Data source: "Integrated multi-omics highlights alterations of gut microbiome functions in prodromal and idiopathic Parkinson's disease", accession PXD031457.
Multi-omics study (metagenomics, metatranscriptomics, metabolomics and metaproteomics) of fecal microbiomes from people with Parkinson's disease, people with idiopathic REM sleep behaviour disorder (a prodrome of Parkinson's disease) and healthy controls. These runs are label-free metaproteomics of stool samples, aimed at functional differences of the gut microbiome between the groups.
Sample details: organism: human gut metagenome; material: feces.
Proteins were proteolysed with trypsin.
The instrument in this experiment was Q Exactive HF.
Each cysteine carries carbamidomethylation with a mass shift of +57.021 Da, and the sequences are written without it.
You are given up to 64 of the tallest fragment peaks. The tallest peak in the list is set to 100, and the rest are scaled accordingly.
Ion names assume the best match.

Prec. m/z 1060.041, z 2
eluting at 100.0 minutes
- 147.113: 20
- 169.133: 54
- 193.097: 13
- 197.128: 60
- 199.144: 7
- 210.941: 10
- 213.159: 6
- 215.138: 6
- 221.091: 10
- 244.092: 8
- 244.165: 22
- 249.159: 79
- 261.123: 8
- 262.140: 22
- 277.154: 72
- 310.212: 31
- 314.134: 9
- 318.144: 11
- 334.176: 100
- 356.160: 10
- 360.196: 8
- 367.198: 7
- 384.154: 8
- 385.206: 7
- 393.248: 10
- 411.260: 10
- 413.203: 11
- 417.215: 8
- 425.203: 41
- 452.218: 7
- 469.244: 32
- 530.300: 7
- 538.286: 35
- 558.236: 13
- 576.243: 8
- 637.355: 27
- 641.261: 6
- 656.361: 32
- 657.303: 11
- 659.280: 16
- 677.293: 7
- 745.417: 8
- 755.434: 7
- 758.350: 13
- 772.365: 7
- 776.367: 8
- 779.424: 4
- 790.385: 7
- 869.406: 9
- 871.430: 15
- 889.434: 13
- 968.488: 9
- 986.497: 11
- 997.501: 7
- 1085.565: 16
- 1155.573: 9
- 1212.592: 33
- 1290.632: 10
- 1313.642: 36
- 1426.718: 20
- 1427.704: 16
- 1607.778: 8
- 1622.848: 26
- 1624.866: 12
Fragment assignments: 147.113 y1 | 262.140 y2 | 425.203 y3 | 538.286 y4 | 637.355 y5 | 997.501 y8 | 1155.573 y10 | 1212.592 y11 | 1313.642 y12 | 1426.718 y13 | 1622.848 y15 | 277.154 b2 | 334.176 b3 | 249.159 a2 | 169.133 int(PV-CO) | 193.097 int(YG-CO) | 197.128 int(PV) | 199.144 int(VV) | 213.159 int(VL) | 215.138 int(LT) | 221.091 int(YG) | 261.123 int(YP) | 310.212 int(PVL) | 318.144 int(GYP) | 384.154 int(YGY) | 411.260 int(PVLT) | 417.215 int(GYPV)
Putative peptide: LYGYPVLTGGTCTVVIYDK
Match probability: 99%
Modifications: only the fixed ones; Elemental formula: C98H151N21O29S; Calculated monoisotopic mass: 2118.0707 Da; Matched intensity: 65%; Backbone bonds with an ion: 13 of 18